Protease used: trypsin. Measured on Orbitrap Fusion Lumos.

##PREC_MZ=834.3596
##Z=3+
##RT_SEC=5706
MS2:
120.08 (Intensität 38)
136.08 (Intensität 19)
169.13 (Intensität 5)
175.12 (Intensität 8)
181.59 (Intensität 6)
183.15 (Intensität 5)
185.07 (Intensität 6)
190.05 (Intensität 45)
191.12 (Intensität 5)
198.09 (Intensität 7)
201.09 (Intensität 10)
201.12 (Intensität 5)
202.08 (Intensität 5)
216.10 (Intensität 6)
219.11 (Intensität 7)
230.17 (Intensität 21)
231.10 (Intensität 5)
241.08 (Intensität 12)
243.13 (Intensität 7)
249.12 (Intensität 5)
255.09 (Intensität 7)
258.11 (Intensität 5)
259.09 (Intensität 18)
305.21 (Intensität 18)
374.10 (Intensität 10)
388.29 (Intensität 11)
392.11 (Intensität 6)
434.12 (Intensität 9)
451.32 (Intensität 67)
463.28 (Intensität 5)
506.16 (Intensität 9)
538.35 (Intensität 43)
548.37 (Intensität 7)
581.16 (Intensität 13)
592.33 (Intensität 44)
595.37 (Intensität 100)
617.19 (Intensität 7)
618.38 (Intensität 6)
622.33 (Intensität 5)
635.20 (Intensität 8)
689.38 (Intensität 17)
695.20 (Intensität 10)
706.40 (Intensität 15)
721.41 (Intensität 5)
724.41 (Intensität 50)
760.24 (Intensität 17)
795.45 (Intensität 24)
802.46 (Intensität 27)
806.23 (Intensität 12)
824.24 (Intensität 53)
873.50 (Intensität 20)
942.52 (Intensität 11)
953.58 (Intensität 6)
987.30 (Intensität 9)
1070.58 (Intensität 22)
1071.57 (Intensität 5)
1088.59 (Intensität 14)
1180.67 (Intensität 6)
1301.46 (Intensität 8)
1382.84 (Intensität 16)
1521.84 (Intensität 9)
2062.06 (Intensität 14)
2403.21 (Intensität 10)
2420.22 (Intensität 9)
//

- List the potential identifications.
  1. (ac)-M(ox)EDM(ox)NEYSNIEEFAEGSK(tmtpro) (very strong, 99%)

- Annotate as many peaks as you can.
  immonium F = 120.08; immonium Y = 136.08; b1 = 190.05; int(FA-CO) = 191.12; int(AE) = 201.09; int(SN) = 202.08; int(FA) = 219.11; int(EE-CO) = 231.10; int(EE-H2O) = 241.08; int(IE) = 243.13; int(AEG) = 258.11; int(EE) = 259.09; intact tag = 305.21; int(EDM(ox)-H2O) = 374.10; int(EDM(ox)) = 392.11; b3 = 434.12; y1 = 451.32; int(EDM(ox)N) = 506.16; y2 = 538.35; b4 = 581.16; y3 = 595.37; b5 = 695.20; y4-H2O = 706.40; y4 = 724.41; b6-CH4SO = 760.24; y5 = 795.45; b6-H2O = 806.23; b6 = 824.24; y6 = 942.52; b7 = 987.30; y7 = 1071.57; b10 = 1301.46

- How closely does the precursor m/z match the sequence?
  Calc. m/z 834.3600, error -0.5 ppm.

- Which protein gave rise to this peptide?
  Heterogeneous nuclear ribonucleoprotein D-like (Hnrnpdl, Q9Z130), residues 1 to 18.